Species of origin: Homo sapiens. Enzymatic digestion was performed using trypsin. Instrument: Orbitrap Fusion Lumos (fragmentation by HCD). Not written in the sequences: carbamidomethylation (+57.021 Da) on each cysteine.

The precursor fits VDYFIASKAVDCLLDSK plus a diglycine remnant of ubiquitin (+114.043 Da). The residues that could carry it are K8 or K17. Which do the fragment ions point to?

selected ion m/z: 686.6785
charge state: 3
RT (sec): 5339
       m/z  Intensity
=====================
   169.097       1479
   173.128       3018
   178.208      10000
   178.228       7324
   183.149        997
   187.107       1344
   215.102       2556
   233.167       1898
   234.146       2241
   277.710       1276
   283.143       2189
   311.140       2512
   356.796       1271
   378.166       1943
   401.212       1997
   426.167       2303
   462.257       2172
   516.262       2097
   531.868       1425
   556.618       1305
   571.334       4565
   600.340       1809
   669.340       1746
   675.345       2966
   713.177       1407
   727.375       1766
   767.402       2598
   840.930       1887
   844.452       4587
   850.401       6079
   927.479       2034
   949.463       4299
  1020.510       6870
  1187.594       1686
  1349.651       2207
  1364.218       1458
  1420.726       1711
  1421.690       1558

Agreement with y7 at 850.401, y8 at 949.463 and y9 at 1020.510 is found for K8 but not for K17. The site is K8, that is, VDYFIASK(gg)AVDCLLDSK.

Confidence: very high, 99%
Ions assigned: a2 (187.107), b2 (215.102), y2 (234.146), b3 (378.166), internal-ASK(gg) (401.212), internal-DYF (426.167), y4 (462.257), y11²⁺ (675.345), y13²⁺ (767.402), y14²⁺ (840.930), y7 (850.401), y8 (949.463), y9 (1020.510), y11 (1349.651), y12 (1420.726)